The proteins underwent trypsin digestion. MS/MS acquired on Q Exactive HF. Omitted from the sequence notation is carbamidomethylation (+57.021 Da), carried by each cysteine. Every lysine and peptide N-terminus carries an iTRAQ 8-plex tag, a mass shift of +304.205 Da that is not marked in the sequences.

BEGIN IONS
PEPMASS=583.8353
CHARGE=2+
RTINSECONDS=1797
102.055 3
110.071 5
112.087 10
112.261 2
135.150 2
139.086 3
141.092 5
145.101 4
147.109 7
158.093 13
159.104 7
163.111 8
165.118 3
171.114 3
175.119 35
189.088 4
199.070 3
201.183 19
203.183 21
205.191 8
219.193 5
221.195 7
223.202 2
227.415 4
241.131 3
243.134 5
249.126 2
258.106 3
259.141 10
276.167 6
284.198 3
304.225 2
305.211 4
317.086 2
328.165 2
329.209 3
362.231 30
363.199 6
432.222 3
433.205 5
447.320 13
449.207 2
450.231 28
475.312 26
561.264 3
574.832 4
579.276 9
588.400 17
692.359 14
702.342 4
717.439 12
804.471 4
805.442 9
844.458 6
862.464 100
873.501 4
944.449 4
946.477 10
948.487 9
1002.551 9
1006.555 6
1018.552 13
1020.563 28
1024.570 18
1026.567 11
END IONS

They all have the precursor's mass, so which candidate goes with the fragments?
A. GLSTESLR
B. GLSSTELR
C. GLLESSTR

C fits best. Matched b and y fragment ions: 5 for A, 5 for B and 12 for C.

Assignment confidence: 99%
Matched peaks: imm E 102.055; imm R-NH3 112.087; y1-NH3 158.093; y1 175.119; y2-NH3 259.141; y2 276.167; whole tag 305.211; b1 362.231; y3 363.199; y4-H2O 432.222; y4-NH3 433.205; a2 447.320; y4 450.231; b2 475.312; y5-H2O 561.264; p-H2O(2+) 574.832; y5 579.276; b3 588.400; y6 692.359; b4 717.439; b5 804.471; y7 805.442; b6-H2O 873.501